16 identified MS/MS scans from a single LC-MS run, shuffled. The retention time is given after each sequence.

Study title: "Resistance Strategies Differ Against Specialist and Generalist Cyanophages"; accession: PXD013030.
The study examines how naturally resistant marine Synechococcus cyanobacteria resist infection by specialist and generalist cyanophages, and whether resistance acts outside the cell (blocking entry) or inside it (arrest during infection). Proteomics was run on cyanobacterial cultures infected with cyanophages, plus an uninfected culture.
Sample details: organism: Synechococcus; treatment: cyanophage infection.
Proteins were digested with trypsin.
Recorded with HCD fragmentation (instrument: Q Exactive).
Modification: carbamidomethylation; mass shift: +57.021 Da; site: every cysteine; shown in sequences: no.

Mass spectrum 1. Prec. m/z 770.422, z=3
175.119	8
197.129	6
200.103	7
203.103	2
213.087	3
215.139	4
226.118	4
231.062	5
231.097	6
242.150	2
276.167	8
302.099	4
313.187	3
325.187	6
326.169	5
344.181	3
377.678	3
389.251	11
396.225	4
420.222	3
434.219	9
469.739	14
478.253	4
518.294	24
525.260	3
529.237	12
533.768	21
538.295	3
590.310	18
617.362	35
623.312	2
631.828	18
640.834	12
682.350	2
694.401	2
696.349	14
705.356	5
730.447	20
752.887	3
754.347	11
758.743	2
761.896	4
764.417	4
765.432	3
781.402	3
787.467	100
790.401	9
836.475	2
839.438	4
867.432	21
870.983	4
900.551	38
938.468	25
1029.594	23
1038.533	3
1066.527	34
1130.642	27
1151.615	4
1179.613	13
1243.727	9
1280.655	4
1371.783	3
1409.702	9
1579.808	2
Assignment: DDAARPQIAQLTELGLVELTR, very strong
Peaks accounted for:
175.119,y1
197.129,int LT-H2O
200.103,int AQ
203.103,int TE-CO
213.087,int TE-H2O
215.139,int LT
226.118,int PQ
231.062,b2
231.097,int TE
242.150,int QI
276.167,y2
302.099,b3
313.187,int QIA
326.169,int LTE-H2O
344.181,int LTE
377.678,b7++
389.251,y3
434.219,b8++
469.739,b9++
518.294,y4
525.260,b10-NH3++
529.237,b5
533.768,b10++
538.295,int PQIAQ
590.310,b11++
617.362,y5
631.828,b12-H2O++
640.834,b12++
696.349,b13-H2O++
705.356,b13++
730.447,y6
752.887,b14-H2O++
754.347,b7
761.896,b14++
764.417,p-H2O+++
781.402,b15-H2O++
787.467,y7
790.401,b15++
839.438,a8
867.432,b8
900.551,y8
938.468,b9
1029.594,y9
1038.533,a10
1066.527,b10
1130.642,y10
1151.615,a11
1179.613,b11
1243.727,y11
1280.655,b12
1371.783,y12
1409.702,b13
1579.808,b15
Elution time: 224.4 minutes

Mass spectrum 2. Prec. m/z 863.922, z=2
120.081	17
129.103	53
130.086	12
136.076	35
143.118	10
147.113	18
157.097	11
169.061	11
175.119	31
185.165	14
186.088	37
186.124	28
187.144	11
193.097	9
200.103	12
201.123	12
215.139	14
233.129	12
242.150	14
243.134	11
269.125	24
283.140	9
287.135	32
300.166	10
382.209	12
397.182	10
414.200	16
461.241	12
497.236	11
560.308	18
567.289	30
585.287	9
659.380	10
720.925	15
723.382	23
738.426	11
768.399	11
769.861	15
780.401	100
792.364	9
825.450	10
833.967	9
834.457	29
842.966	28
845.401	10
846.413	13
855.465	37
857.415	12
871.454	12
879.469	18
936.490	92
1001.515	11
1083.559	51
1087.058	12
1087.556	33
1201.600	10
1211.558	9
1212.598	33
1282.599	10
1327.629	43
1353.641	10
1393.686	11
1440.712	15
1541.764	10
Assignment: GQTLDEFGVGGVGSTFR, very strong
Peaks accounted for:
120.081,immonium F
129.103,int GV-CO
157.097,int GV
169.061,b2-NH3
175.119,y1
186.088,b2
187.144,int TL-CO
215.139,int TL
269.125,b3-H2O
287.135,b3
382.209,b4-H2O
497.236,b5-H2O
567.289,y5
723.382,y7
780.401,y8
879.469,y9
936.490,y10
1083.559,y11
1212.598,y12
1327.629,y13
1440.712,y14
1541.764,y15
Elution time: 165.2 minutes

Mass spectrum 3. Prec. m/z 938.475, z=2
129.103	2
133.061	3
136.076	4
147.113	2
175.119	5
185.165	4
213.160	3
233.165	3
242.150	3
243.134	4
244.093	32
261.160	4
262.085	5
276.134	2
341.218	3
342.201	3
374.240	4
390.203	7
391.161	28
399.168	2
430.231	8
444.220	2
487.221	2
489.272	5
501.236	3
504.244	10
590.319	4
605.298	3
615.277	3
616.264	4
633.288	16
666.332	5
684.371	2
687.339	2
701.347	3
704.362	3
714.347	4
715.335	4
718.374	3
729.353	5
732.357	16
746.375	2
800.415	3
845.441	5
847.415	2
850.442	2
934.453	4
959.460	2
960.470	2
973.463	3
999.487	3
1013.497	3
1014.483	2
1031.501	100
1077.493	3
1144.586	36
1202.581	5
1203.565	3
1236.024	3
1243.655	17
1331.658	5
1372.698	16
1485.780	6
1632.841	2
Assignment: DQFLEVLPSEQSEGGLK, very strong
Peaks accounted for:
129.103,y1-H2O
147.113,y1
185.165,int VL-CO
213.160,int VL
233.165,int FL-CO
243.134,int LE
244.093,b2
261.160,int FL
276.134,int QF
342.201,int LEV
374.240,y4
390.203,int FLE
391.161,b3
487.221,b4-NH3
489.272,int FLEV
504.244,b4
590.319,y6
605.298,a5
615.277,b5-H2O
616.264,b5-NH3
633.288,b5
701.347,y7-NH3
704.362,a6
714.347,b6-H2O
715.335,b6-NH3
718.374,y7
732.357,b6
845.441,b7
847.415,y8
934.453,y9
1013.497,y10-H2O
1014.483,y10-NH3
1031.501,y10
1144.586,y11
1243.655,y12
1372.698,y13
1485.780,y14
1632.841,y15
Elution time: 170.1 minutes

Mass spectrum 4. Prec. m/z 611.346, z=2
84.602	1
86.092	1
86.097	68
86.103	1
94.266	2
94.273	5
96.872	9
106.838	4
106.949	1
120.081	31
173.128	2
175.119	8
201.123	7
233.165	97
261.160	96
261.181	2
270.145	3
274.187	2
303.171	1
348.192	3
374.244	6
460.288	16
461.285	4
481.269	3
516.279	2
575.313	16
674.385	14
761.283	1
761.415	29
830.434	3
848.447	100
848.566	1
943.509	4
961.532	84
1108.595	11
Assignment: IFISSVDSVVR, very strong
Peaks accounted for:
86.097,immonium L/I
120.081,immonium F
173.128,int IS-CO
175.119,y1
201.123,int IS
233.165,a2
261.160,b2
274.187,y2
348.192,int FIS
374.244,b3
460.288,y4
481.269,y9++
575.313,y5
674.385,y6
761.415,y7
830.434,y8-H2O
848.447,y8
961.532,y9
1108.595,y10
Elution time: 148.9 minutes

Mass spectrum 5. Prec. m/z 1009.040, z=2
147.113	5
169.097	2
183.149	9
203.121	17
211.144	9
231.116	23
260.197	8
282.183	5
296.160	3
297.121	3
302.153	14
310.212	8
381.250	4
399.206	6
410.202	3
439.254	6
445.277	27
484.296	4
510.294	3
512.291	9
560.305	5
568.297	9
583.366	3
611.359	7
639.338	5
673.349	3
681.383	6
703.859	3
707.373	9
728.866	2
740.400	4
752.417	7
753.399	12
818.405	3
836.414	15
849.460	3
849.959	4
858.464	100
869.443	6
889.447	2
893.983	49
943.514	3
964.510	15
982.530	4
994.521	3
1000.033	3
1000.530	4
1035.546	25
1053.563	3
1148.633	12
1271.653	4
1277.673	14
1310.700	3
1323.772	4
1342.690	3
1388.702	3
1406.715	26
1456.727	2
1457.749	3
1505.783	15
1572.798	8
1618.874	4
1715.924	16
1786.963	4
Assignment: MVAPIVEEIAKEFDGQIK, very strong
Peaks accounted for:
147.113,y1
169.097,int AP
183.149,int PI-CO
203.121,a2
211.144,int PI
231.116,b2
260.197,y2
282.183,int API
302.153,b3
310.212,int PIV
381.250,int VAPI
399.206,b4
439.254,int PIVE
445.277,y4
484.296,a5
512.291,b5
560.305,y5
568.297,int PIVEE
583.366,a6
611.359,b6
639.338,y11++
681.383,int PIVEEI
703.859,y12++
707.373,y6
740.400,b7
753.399,y13++
818.405,y7-H2O
836.414,y7
849.460,y15-H2O++
849.959,y15-NH3++
858.464,y15++
869.443,b8
893.983,y16++
943.514,y17++
964.510,y8
982.530,b9
1000.033,p-H2O++
1000.530,p-NH3++
1035.546,y9
1053.563,b10
1148.633,y10
1277.673,y11
1310.700,b12
1388.702,y12-H2O
1406.715,y12
1505.783,y13
1572.798,b14
1618.874,y14
1715.924,y15
1786.963,y16
Elution time: 227.1 minutes

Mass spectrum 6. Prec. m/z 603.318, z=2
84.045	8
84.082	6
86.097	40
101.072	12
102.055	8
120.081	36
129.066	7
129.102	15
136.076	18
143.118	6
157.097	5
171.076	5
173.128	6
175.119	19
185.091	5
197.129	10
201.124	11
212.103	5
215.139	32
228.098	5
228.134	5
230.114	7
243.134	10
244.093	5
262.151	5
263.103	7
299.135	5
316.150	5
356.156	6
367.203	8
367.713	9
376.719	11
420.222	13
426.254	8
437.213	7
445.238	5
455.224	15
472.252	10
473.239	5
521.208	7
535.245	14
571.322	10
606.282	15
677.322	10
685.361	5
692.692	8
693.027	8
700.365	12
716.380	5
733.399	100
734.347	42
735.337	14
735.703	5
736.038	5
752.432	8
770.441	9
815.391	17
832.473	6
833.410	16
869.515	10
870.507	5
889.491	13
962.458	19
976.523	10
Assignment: GATSGVPFNLSR, very strong
Peaks accounted for:
86.097,immonium L/I
101.072,a2
120.081,immonium F
129.066,b2
129.102,int GV-CO
157.097,int GV
173.128,int LS-CO
175.119,y1
197.129,int VP
201.124,int LS
212.103,b3-H2O
228.134,int NL
230.114,b3
262.151,y2
299.135,b4-H2O
356.156,b5-H2O
367.203,y6++
445.238,a6
455.224,b6-H2O
472.252,y4-NH3
473.239,b6
716.380,y6-NH3
733.399,y6
832.473,y7
889.491,y8
976.523,y9
Further peaks fit a co-eluting peptide: EIFDEVRPEA [z=2] - b2 243.134, y3 316.150, y5 571.322, y6 700.365, y7 815.391, y8 962.458
Elution time: 130.0 minutes

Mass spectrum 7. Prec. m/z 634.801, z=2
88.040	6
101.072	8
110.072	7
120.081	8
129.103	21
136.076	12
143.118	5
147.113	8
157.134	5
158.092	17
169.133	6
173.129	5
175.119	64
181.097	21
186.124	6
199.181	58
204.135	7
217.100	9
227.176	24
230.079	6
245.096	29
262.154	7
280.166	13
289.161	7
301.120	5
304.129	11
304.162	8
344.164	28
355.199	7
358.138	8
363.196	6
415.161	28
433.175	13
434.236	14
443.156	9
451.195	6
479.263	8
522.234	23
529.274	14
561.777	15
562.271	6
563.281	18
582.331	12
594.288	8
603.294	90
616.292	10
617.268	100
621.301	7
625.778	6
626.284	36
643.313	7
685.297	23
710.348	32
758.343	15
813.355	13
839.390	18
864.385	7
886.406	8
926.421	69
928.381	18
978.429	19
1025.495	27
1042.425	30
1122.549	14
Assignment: LLNDQYAM[Oxidation]ER, very strong
Peaks accounted for:
88.040,immonium D
101.072,immonium Q
136.076,immonium Y
158.092,y1-NH3
175.119,y1
199.181,a2
227.176,b2
304.162,y2
358.138,int NDQ
451.195,y3
522.234,y4
621.301,y5-CH4SO
626.284,p-NH3++
685.297,y5
813.355,y6
864.385,y7-CH4SO
928.381,y7
978.429,y8-CH4SO
1042.425,y8
Further peaks fit a co-eluting peptide: M[Oxidation]PVSEFEATSR [z=2] - b2 245.096, b3 344.164, y3 363.196, y4 434.236, y5 563.281, y6 710.348, y7 839.390, y8 926.421, y9 1025.495, y10 1122.549
Elution time: 85.2 minutes

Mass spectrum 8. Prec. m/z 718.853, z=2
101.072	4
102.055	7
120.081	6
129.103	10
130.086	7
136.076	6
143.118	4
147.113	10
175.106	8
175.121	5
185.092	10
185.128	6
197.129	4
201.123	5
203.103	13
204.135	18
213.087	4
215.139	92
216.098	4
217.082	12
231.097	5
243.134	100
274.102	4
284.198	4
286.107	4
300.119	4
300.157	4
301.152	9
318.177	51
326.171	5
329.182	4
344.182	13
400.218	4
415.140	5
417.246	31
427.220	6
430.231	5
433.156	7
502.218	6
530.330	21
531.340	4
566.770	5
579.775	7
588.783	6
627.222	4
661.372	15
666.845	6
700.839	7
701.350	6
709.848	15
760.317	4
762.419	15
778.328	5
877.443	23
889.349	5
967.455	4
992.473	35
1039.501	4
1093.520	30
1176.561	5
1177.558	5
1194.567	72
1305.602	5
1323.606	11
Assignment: IETTDDTMLVNGK, very strong
Peaks accounted for:
102.055,immonium E
129.103,y1-H2O
130.086,y1-NH3
147.113,y1
175.106,int TT-CO
185.092,int TT-H2O
203.103,int TT
204.135,y2
213.087,int ET-H2O
215.139,a2
217.082,int TD
231.097,int ET
243.134,b2
301.152,y3-NH3
318.177,y3
326.171,b3-H2O
344.182,b3
400.218,y4-NH3
417.246,y4
427.220,b4-H2O
433.156,int TTDD
530.330,y5
588.783,y11-H2O++
661.372,y6
709.848,p-H2O++
762.419,y7
877.443,y8
992.473,y9
1093.520,y10
1176.561,y11-H2O
1177.558,y11-H2O isotope
1194.567,y11
1305.602,y12-H2O
1323.606,y12
Elution time: 104.9 minutes

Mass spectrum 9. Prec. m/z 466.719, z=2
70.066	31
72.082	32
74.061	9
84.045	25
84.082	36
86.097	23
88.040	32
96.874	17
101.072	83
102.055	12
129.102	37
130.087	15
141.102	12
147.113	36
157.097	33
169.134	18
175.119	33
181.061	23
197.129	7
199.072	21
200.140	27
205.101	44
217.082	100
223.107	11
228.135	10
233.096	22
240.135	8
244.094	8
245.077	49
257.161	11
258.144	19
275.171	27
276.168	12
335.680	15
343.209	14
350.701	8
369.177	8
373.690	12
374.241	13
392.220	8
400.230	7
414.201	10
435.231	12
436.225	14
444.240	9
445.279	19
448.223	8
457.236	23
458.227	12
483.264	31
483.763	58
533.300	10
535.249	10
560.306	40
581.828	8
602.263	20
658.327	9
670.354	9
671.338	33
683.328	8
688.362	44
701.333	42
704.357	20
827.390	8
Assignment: DEQDAVQK, very strong
Peaks accounted for:
72.082,immonium V
84.045,immonium E-H2O
84.082,immonium K-NH3
88.040,a1
101.072,immonium Q
102.055,immonium E
129.102,y1-H2O
130.087,y1-NH3
147.113,y1
217.082,a2
245.077,b2
257.161,y2-H2O
258.144,y2-NH3
275.171,y2
335.680,y6-H2O++
374.241,y3
414.201,int QDAV
445.279,y4
560.306,y5
670.354,y6-H2O
671.338,y6-NH3
688.362,y6
Elution time: 45.8 minutes

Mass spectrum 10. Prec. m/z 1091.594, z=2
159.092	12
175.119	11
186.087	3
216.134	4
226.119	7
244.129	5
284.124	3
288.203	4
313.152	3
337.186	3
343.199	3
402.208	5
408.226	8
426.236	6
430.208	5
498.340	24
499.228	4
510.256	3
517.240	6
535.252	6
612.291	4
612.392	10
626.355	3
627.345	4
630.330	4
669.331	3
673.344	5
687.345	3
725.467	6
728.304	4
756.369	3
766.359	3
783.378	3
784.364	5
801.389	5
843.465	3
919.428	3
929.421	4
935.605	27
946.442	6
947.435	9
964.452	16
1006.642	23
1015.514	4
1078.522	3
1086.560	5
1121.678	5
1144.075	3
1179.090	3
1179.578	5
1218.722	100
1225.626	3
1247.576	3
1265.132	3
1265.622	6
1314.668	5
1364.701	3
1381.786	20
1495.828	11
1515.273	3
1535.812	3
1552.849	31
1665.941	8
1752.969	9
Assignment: ATAWSLGNYPDAPILNPLIR, strong
Peaks accounted for:
159.092,immonium W
175.119,y1
216.134,a3
226.119,b3-H2O
244.129,b3
284.124,int PDA
288.203,y2
430.208,b4
498.340,y4
499.228,b5-H2O
517.240,b5
630.330,b6
669.331,b7-H2O
687.345,b7
725.467,y6
783.378,b8-H2O
784.364,b8-NH3
801.389,b8
935.605,y8
946.442,b9-H2O
947.435,b9-NH3
964.452,b9
1006.642,y9
1121.678,y10
1218.722,y11
1247.576,b12
1381.786,y12
1495.828,y13
1535.812,y14-NH3
1552.849,y14
1665.941,y15
1752.969,y16
Elution time: 223.8 minutes

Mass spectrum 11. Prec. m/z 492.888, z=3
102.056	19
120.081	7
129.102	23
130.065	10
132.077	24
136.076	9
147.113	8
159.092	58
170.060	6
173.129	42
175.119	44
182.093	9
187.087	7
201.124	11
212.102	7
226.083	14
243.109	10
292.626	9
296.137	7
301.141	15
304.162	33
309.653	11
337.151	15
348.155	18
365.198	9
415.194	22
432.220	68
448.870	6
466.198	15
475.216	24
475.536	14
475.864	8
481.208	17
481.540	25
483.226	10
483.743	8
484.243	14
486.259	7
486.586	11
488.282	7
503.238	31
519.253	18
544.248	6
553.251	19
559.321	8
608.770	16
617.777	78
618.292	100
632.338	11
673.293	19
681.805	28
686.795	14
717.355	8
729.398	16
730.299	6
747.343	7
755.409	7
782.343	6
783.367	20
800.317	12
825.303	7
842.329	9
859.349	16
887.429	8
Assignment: NQERDSEWQER, very strong
Peaks accounted for:
102.056,immonium E
159.092,immonium W
175.119,y1
226.083,b2-NH3
243.109,b2
301.141,y4-NH3++
304.162,y2
309.653,y4++
415.194,y3-NH3
432.220,y3
466.198,y7-H2O++
544.248,y8-H2O++
553.251,y8++
608.770,y9-H2O++
617.777,y9++
673.293,y10-NH3++
681.805,y10++
747.343,y5
842.329,b7-NH3
859.349,b7
Elution time: 57.5 minutes

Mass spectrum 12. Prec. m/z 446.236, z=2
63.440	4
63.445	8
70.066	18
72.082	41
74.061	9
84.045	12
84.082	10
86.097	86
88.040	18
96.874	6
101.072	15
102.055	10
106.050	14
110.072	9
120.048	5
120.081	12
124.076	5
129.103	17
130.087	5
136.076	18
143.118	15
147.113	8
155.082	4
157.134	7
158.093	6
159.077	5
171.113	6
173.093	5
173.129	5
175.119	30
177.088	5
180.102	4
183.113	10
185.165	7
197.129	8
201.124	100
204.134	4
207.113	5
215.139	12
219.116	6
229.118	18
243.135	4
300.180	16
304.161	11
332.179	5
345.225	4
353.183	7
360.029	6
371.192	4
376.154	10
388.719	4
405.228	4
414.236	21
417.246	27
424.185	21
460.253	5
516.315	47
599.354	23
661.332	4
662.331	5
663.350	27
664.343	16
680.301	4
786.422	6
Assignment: DLM[Oxidation]VIER, very strong
Peaks accounted for:
72.082,immonium V
84.045,immonium E-H2O
86.097,immonium L/I
88.040,a1
102.055,immonium E
158.093,y1-NH3
175.119,y1
201.124,a2
215.139,int IE-CO
229.118,b2
243.135,int IE
300.180,y5-CH4SO++
304.161,y2
332.179,y5++
376.154,b3
388.719,y6++
414.236,p-CH4SO++
417.246,y3
516.315,y4
599.354,y5-CH4SO
663.350,y5
Elution time: 94.6 minutes

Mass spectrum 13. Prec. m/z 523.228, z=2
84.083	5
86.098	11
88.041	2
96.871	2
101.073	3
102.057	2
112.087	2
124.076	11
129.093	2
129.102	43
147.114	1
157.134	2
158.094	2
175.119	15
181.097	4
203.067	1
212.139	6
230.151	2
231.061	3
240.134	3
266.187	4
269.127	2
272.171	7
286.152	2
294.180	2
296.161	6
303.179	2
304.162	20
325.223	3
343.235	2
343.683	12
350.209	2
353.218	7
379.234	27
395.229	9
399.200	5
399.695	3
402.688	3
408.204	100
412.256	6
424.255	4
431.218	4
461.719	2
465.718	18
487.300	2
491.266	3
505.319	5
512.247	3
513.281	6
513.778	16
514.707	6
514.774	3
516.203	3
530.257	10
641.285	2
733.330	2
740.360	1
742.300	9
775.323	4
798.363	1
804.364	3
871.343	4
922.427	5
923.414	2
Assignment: DDERPEER, strong
Peaks accounted for:
88.041,a1
102.057,immonium E
112.087,immonium R-NH3
158.094,y1-NH3
175.119,y1
203.067,a2
231.061,b2
286.152,y2-H2O
304.162,y2
343.683,y5++
399.200,y6-H2O++
399.695,y6-NH3++
408.204,y6++
465.718,y7++
512.247,y4-H2O
516.203,b4
530.257,y4
742.300,b6
871.343,b7
Elution time: 44.6 minutes

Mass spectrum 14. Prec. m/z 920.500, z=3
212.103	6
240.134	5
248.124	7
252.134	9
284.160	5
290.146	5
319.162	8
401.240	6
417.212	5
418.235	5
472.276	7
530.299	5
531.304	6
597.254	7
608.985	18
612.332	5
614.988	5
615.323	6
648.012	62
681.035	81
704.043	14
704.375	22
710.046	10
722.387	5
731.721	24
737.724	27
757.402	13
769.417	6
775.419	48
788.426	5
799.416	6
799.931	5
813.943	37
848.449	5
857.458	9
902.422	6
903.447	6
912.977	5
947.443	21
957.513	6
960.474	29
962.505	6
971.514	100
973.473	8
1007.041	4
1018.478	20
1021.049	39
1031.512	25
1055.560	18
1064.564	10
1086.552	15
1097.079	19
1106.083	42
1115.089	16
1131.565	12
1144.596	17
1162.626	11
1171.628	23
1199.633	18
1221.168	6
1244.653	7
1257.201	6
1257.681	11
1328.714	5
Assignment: KLM[Oxidation]SPEAEAILKDAISEVVSTLVASAA, very strong
Peaks accounted for:
248.124,y3
319.162,y4
401.240,int VSTL
418.235,y5
757.402,b14++
813.943,b15++
848.449,b16-H2O++
857.458,b16++
902.422,b8
912.977,b17-H2O++
962.505,b18-H2O++
971.514,b18++
973.473,b9
1021.049,b19++
1055.560,b20-H2O++
1064.564,b20++
1086.552,b10
1106.083,b21-H2O++
1115.089,b21++
1162.626,b22-H2O++
1171.628,b22++
1199.633,b11
1221.168,b23++
Further peaks fit a co-eluting peptide: YVSYALLAGDASVLQDR [z=2] - y2 290.146, y7 788.426, y9 960.474, y10 1031.512, y11 1144.596, y12 1257.681, y13 1328.714
Elution time: 228.9 minutes

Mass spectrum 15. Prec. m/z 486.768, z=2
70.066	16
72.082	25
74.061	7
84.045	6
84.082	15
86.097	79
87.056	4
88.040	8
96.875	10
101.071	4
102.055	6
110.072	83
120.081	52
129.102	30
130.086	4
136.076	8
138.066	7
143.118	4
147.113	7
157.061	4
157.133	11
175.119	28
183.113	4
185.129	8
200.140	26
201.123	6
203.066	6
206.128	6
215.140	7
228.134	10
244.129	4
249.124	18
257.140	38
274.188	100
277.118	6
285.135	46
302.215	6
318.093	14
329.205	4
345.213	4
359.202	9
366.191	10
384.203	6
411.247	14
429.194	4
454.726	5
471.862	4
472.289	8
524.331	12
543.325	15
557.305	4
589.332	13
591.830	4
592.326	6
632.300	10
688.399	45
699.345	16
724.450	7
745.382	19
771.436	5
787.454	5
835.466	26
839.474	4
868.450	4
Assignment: HFVSLDVR, very strong
Peaks accounted for:
72.082,immonium V
86.097,immonium L/I
88.040,immonium D
110.072,immonium H
120.081,immonium F
175.119,y1
183.113,int SL-H2O
201.123,int SL
257.140,a2
274.188,y2
285.135,b2
366.191,b3-H2O
384.203,b3
589.332,y5
688.399,y6
699.345,b6
835.466,y7
Elution time: 97.0 minutes

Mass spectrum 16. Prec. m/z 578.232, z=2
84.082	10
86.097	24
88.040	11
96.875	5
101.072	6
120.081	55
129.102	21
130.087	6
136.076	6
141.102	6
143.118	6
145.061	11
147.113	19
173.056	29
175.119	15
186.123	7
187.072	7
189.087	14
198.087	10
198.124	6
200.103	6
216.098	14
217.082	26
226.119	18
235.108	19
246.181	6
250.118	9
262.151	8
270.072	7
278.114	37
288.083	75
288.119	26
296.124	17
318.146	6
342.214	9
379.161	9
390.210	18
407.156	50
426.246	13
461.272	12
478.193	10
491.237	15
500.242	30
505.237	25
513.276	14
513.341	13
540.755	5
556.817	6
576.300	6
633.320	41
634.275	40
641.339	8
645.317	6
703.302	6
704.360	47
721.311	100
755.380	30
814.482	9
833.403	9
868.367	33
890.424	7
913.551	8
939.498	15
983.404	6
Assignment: DGDFSEDQSR, very strong
Peaks accounted for:
88.040,a1
101.072,immonium Q
120.081,immonium F
145.061,a2
173.056,b2
175.119,y1
262.151,y2
270.072,b3-H2O
288.083,b3
390.210,y3
407.156,int GDFS
505.237,y4
634.275,y5
703.302,y6-H2O
721.311,y6
983.404,y8
Further peaks fit a co-eluting peptide: SEALNQSPGPR [z=2] - b2 217.082, b3 288.119, y4 426.246, y5 513.276, y6 641.339, y7 755.380, y9 939.498
Elution time: 58.6 minutes